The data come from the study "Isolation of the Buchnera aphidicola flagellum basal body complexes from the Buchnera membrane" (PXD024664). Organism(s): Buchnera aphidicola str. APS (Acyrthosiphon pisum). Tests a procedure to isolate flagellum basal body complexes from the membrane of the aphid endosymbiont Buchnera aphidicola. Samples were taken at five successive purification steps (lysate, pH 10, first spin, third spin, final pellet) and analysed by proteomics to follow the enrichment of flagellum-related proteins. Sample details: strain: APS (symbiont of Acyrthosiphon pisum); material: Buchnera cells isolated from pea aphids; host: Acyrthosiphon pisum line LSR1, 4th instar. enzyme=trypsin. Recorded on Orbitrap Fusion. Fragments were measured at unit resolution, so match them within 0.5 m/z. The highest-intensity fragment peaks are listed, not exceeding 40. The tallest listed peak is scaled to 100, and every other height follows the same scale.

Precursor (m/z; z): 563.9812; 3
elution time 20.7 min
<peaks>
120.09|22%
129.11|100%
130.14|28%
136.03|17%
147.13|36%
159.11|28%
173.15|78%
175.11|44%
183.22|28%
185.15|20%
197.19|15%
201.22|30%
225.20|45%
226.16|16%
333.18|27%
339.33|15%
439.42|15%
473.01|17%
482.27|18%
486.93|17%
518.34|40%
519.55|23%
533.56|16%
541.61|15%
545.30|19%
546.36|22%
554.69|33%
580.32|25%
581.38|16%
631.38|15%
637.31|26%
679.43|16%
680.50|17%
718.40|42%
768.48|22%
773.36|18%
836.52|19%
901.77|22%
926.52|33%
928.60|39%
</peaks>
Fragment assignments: 175.11 y1, 333.18 y3, 518.34 y5, 631.38 y6, 718.40 y7, 928.60 y9, 486.93 b8(2+), 679.43 b12(2+), 225.20 b2-NH3, 136.03 immonium Y
Interpretation: KLNDYKPISIGQASR
Certainty: strong
Monoisotopic mass: 1688.9210 Da | Explained intensity: 28% | Stretches of unproven order: K1-K6, P7-I8, G11-Q12, A13-S14